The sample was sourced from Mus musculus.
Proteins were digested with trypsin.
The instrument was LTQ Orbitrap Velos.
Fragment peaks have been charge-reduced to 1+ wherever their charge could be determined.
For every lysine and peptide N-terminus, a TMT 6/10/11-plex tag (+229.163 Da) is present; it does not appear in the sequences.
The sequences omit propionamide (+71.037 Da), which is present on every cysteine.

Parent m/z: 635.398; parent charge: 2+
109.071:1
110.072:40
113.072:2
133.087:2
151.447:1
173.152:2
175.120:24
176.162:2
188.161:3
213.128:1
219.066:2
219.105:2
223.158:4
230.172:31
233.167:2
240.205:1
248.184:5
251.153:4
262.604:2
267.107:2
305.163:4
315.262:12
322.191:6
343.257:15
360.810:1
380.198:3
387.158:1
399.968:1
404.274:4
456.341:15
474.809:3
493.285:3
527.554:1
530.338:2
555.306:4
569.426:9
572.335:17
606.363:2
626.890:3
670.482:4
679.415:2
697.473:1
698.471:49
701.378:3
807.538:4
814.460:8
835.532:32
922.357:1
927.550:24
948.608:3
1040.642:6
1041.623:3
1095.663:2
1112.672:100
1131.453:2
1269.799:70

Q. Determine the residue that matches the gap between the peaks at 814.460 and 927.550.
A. Between the peaks lies a gap of 113.090, matching leucine or isoleucine (L/I), for which the residue mass is 113.084.

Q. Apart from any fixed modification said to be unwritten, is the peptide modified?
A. The answer is no.

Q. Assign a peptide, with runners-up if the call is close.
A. ILLEHIFR
Match confidence: 99%

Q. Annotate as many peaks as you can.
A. imm. H (110.07), y1 (175.12), internal HI-CO (223.16), tag ion (230.17), internal HI (251.15), y2-NH3 (305.16), a1 (315.26), y2 (322.19), b1 (343.26), internal LEH (380.20), b2 (456.34), b6(2+) (474.81), y4-NH3 (555.31), b3 (569.43), y4 (572.34), prec-NH3(2+) (626.89), b4 (698.47), y5 (701.38), a5 (807.54), y6 (814.46), b5 (835.53), y7 (927.55), b6 (948.61), prec (1269.80)

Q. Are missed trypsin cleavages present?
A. No missed cleavages.

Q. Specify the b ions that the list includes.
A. b1, b2, b3, b4, b5 and b6.

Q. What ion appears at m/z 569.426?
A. At m/z 569.426: b3, corresponding to the first 3 residues (ILL), charge 1+.